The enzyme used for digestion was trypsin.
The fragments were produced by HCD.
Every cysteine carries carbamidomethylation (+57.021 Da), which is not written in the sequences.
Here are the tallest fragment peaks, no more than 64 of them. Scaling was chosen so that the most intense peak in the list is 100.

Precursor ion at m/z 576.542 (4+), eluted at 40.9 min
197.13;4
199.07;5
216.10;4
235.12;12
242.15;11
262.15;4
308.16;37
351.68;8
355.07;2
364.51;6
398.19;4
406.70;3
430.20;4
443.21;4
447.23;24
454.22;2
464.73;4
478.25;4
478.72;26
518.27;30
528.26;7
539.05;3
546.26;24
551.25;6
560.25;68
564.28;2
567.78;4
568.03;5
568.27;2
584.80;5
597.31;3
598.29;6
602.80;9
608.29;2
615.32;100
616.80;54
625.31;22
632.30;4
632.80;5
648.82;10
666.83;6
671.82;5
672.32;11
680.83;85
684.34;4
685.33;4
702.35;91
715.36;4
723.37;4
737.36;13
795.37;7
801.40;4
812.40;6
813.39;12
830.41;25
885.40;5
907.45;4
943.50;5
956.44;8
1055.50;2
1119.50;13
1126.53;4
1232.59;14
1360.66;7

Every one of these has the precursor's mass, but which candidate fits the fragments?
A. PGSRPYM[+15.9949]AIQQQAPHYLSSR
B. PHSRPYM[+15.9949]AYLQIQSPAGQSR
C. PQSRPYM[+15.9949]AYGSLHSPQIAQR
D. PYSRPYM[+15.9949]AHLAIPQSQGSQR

Selected: B, PHSRPYM[+15.9949]AYLQIQSPAGQSR. Looking at matched b and y ions, we get 1 for A, 23 for B, 0 for C and 6 for D.

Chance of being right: 0.99
Fragment annotation:
internal-QS	216.10
b2	235.12
internal-LQ	242.15
y2	262.15
y6++	308.16
y7++	351.68
y8-H2O++	406.70
y4-NH3	430.20
b7++	443.21
y4	447.23
b11+++	454.22
b4	478.25
b8++	478.72
y5	518.27
b9-H2O++	551.25
b9++	560.25
y6-H2O	597.31
y6-NH3	598.29
b10-NH3++	608.29
y6	615.32
b10++	616.80
b11-H2O++	671.82
b11++	680.83
y7-H2O	684.34
y7-NH3	685.33
y7	702.35
b12++	737.36
b13++	801.40
y8-H2O	812.40
y8-NH3	813.39
y8	830.41
b7	885.40
y9	943.50
b8	956.44
b9-CH4SO	1055.50
b9	1119.50
b10	1232.59